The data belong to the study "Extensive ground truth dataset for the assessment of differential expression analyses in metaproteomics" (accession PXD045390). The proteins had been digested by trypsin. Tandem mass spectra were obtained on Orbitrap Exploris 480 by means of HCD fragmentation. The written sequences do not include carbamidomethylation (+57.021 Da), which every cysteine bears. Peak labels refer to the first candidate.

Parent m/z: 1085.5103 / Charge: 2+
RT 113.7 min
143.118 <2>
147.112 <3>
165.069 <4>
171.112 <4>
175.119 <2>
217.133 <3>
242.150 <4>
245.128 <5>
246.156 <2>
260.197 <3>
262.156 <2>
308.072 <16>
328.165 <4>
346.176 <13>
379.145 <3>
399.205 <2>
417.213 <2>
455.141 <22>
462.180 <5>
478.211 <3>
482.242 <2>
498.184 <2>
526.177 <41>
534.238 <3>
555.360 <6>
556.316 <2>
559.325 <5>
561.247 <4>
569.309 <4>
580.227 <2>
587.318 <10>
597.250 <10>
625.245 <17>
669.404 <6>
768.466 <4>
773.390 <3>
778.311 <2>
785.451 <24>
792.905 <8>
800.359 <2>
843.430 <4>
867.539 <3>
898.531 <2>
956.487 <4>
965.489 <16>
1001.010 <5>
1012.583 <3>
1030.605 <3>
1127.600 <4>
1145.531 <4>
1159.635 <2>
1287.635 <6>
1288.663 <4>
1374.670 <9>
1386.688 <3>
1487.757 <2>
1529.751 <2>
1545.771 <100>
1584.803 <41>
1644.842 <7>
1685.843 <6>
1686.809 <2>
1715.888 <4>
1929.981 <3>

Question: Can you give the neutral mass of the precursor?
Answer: Multiplying (m/z − 1.00728) by 2 gives a neutral mass of 2169.006 Da.

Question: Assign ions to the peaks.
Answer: 175.119 = y(1); 246.156 = y(2); 555.360 = y(5); 669.404 = y(6); 768.466 = y(7); 867.539 = y(8); 1030.605 = y(9); 1159.635 = y(10); 1545.771 = y(13); 773.390 = y(13)²⁺; 1644.842 = y(14); 1715.888 = y(15); 308.072 = b(2); 455.141 = b(3); 526.177 = b(4); 625.245 = b(5); 462.180 = b(4)-CH4SO; 561.247 = b(5)-CH4SO; 498.184 = a(4); 597.250 = a(5); 379.145 = int(CFA); 478.211 = int(CFAV); 778.311 = int(PCEEYV)

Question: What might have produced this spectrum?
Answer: M(ox)CFAVPCEEYVVNPVLAR (confidence 99%)
Likely also present: GIAPFTPLSCDNLPSNGAVLK, charge 2, m/z 1086.06; its peaks: 147.112 = y(1); 171.112 = b(2); 242.150 = b(3); 260.197 = y(2); 587.318 = b(6); 785.451 = y(8); 898.531 = y(9); 1012.583 = y(10); 1127.600 = y(11); 1287.635 = y(12); 1374.670 = y(13); 1487.757 = y(14); 1584.803 = y(15); 1685.843 = y(16); 1929.981 = y(18)